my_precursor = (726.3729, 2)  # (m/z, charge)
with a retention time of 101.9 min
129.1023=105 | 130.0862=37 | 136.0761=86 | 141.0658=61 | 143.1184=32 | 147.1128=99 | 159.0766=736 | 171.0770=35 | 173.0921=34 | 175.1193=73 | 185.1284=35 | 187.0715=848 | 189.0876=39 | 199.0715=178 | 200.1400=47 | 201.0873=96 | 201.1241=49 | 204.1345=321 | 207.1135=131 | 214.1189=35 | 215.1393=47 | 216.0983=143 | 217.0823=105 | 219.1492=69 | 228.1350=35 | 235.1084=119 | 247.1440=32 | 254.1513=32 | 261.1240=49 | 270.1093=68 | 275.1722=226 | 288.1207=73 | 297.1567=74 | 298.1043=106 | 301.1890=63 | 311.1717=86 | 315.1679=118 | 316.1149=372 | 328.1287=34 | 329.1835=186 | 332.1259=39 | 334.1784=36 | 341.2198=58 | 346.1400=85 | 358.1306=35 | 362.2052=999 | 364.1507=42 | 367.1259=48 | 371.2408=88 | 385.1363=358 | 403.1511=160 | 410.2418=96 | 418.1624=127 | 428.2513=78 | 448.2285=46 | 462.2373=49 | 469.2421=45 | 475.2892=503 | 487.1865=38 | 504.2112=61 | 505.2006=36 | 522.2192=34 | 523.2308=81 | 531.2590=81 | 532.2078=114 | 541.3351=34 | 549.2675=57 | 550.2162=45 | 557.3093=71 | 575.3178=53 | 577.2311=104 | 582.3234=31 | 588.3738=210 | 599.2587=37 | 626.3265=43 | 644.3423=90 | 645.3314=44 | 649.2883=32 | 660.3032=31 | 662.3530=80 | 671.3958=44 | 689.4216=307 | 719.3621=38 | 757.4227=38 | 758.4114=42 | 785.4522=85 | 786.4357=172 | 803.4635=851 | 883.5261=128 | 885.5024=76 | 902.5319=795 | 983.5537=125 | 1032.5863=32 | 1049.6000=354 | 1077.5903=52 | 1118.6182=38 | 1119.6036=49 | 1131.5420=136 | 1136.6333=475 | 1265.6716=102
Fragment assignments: 129.10: y1-H2O; 130.09: y1-NH3; 147.11: y1; 159.08: a2; 173.09: int. AE-CO; 187.07: b2; 189.09: int. ES-CO; 199.07: int. ES-H2O; 201.09: int. AE; 201.12: int. IS; 204.13: y2; 207.11: int. SF-CO; 214.12: int. VN; 215.14: int. TL; 216.10: int. NT; 217.08: int. ES; 219.15: int. FV-CO; 235.11: int. SF; 247.14: int. FV; 275.17: y3; 288.12: a3; 297.16: int. VNT-H2O; 298.10: b3-H2O; 311.17: int. NTL-H2O; 315.17: int. VNT; 316.11: b3; 329.18: int. NTL; 334.18: int. SFV; 346.14: int. ESF-H2O; 362.21: y4; 364.15: int. ESF; 385.14: b4-H2O; 403.15: b4; 428.25: int. VNTL; 462.24: int. FVNT; 475.29: y5; 522.22: a5; 532.21: b5-H2O; 550.22: b5; 588.37: y6; 649.29: b6; 689.42: y7; 785.45: y8-H2O; 786.44: y8-NH3; 803.46: y8; 885.50: y9-NH3; 902.53: y9; 1032.59: y10-NH3; 1049.60: y10; 1118.62: y11-H2O; 1119.60: y11-NH3; 1136.63: y11; 1265.67: y12
What it could be:
1. DAESFVNTLISAGK | confident, 99%
Elemental formula: C63H102N16O23
Error: +0.6 ppm
Share of listed intensity explained: 79%
Bonds covered: 12 of 13
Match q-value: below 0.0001
From protein: Piwi domain-containing protein (g.29733, A0A1B6F8K3)
Position in protein: 547-560
Neutral mass: 1450.731 Da
Order not shown by the fragments: D1-A2

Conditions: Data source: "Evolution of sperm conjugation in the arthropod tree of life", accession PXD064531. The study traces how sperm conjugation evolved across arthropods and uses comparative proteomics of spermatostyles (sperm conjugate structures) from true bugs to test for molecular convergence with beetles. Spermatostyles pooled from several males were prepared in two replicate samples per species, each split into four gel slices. Sample details: organism: Cuerna striata; material: spermatostyles (pooled from several males); extract: SDS-PAGE gel slice, in-gel tryptic digest; fraction: gel slice 2. Protease: trypsin. Instrument used: Orbitrap Fusion Lumos.